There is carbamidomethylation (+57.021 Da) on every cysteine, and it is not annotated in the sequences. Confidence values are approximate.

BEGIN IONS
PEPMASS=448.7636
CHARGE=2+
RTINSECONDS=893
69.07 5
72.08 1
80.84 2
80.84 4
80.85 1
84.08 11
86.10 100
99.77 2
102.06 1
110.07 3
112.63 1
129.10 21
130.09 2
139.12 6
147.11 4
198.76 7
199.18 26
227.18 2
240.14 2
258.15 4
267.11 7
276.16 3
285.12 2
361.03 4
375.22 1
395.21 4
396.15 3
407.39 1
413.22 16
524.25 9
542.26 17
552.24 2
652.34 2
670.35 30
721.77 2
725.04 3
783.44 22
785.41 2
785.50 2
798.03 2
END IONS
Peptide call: ILKEHEK
Match probability: 85%
Next best: IIKEHEK, 15%
These differ only by I and L, which have the same mass.
Precursor error: -0.1 ppm
Backbone bonds with an ion: 6 of 6
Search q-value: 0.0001
Peak annotations for the first candidate:
147.11: y(1)
276.16: y(2)
413.22: y(3)
542.26: y(4)
670.35: y(5)
783.44: y(6)
227.18: b(2)
129.10: y(1)-H2O
130.09: y(1)-NH3
258.15: y(2)-H2O
395.21: y(3)-H2O
524.25: y(4)-H2O
652.34: y(5)-H2O
199.18: a(2)
267.11: EH internal
396.15: EHE internal
84.08: immonium K-NH3
86.10: immonium L/I
102.06: immonium E
110.07: immonium H

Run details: The biological source of the sample is Schistosoma mansoni. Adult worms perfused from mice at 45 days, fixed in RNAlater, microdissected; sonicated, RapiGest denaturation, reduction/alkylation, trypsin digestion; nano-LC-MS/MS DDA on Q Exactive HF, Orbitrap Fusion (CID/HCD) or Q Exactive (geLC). Sample conditions: material: esophageal fragment; time: adult, 45 days after mouse infection. Proteolytic enzyme: trypsin.